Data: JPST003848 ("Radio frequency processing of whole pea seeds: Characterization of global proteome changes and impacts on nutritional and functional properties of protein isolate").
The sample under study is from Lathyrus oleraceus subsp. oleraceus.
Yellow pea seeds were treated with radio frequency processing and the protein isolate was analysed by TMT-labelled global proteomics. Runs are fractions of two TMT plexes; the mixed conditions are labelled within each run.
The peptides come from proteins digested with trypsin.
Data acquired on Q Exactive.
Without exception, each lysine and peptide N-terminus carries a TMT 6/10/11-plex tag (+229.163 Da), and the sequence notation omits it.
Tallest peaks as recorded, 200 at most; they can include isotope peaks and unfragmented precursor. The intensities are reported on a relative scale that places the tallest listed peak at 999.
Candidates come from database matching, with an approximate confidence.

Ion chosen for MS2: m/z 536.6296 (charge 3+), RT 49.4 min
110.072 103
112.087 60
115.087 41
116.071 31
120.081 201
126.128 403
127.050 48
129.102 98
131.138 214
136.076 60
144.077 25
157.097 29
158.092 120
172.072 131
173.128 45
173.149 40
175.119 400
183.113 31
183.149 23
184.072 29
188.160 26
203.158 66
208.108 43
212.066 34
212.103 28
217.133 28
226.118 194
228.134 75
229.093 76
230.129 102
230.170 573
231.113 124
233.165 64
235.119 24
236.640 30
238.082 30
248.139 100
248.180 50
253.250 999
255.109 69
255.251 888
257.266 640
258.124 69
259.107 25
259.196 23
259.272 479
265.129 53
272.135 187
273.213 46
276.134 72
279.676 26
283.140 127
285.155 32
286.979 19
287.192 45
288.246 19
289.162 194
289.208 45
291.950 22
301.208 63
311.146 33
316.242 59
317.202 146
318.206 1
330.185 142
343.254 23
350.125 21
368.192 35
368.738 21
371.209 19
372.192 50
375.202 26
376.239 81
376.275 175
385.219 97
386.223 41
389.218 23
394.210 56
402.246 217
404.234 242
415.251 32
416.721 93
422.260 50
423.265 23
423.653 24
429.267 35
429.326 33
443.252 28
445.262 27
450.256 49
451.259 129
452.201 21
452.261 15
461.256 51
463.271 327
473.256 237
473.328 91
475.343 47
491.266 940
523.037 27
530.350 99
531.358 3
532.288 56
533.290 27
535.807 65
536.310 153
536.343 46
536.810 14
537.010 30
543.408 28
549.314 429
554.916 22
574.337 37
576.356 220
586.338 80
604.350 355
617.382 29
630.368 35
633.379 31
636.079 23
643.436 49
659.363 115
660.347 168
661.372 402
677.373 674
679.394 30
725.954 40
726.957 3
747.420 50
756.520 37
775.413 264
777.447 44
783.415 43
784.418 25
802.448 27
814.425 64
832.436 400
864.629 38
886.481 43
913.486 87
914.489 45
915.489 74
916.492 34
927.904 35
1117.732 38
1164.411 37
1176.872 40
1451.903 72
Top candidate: SSSIGNGVQFLNR (very strong)
Elemental formula: C66[13C]4H115N20[15N]O22
Calculated mass: 1606.8630 Da
Precursor mass error: +2.5 ppm
Intensity explained: 53%
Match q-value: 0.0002
Precursor neutral mass: 1606.867 Da
Order not fixed by the main ion series: none
Marked peaks: y1 175.119, y2 289.162, y3 402.246, y4 549.314, y5 677.373, b1 317.202, b2 404.234, b3 491.266, b4 604.350, b5 661.372, b6 775.413, b7 832.436, y1-NH3 158.092, y2-NH3 272.135, y3-NH3 385.219, y4-NH3 532.288, y5-NH3 660.347, b3-H2O 473.256, b4-H2O 586.338, b7-H2O 814.425, b8-H2O 913.486, a1 289.208, a2 376.239, a3 463.271, a4 576.356, a5 633.379, a6 747.420, GV-CO internal 129.102, GN-CO internal 144.077, GV internal 157.097, GN internal 172.072, VQ internal 228.134, GNG internal 229.093, QF-CO internal 248.139, QF internal 276.134, IGN internal 285.155, VQF internal 375.202, QFL internal 389.218, imm(R-NH3) 112.087, imm(F) 120.081, whole tag 230.170, reporter 126.128, reporter 131.138, b1 iso1 318.206, y3-NH3 iso1 386.223, y4-NH3 iso1 533.290, b8-H2O iso1 914.489